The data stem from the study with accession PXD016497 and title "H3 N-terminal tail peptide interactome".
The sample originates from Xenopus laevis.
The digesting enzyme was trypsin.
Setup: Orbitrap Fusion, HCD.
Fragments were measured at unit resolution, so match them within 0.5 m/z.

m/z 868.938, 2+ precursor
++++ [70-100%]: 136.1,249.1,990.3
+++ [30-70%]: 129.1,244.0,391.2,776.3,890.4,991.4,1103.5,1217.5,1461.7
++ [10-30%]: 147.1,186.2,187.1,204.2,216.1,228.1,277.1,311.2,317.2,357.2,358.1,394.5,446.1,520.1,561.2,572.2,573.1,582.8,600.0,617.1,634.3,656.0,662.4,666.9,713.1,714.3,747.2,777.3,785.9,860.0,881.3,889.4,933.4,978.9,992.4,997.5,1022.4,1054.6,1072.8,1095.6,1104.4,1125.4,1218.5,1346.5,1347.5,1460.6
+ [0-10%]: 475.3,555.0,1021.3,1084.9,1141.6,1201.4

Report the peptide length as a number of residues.
Residues: 15.

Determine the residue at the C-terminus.
Lysine (K)

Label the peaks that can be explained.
[(129.1, "y1-H2O"), (147.1, "y1"), (186.2, "y2-H2O"), (187.1, "y2-NH3"), (204.2, "y2"), (249.1, "a2"), (277.1, "b2"), (317.2, "y3"), (391.2, "b3"), (446.1, "y4"), (520.1, "b4"), (561.2, "y5"), (617.1, "b5-NH3"), (634.3, "b5"), (662.4, "y6"), (747.2, "b6"), (776.3, "y7"), (777.3, "y7 13C"), (860.0, "precursor-H2O++"), (889.4, "y8"), (990.3, "y9"), (991.4, "y9 13C"), (1103.5, "y10"), (1104.4, "y10 13C"), (1217.5, "y11"), (1218.5, "y11 13C"), (1346.5, "y12"), (1347.5, "y12 13C"), (1460.6, "y13")]

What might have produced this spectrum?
{"YINENLTINTDELGK": "99%"}

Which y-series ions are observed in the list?
y1, y2, y3, y4, y5, y6, y7, y8, y9, y10, y11, y12 and y13.

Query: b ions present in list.
b2, b3, b4, b5 and b6.

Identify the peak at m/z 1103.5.
m/z 1103.5 is identified as y10, representing the last 10 residues (LTINTDELGK), charge 1+.

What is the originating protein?
T-complex protein 1 subunit alpha (tcp1.S, Q6NTQ5), residues 131 to 145 (shared; other genes: 3).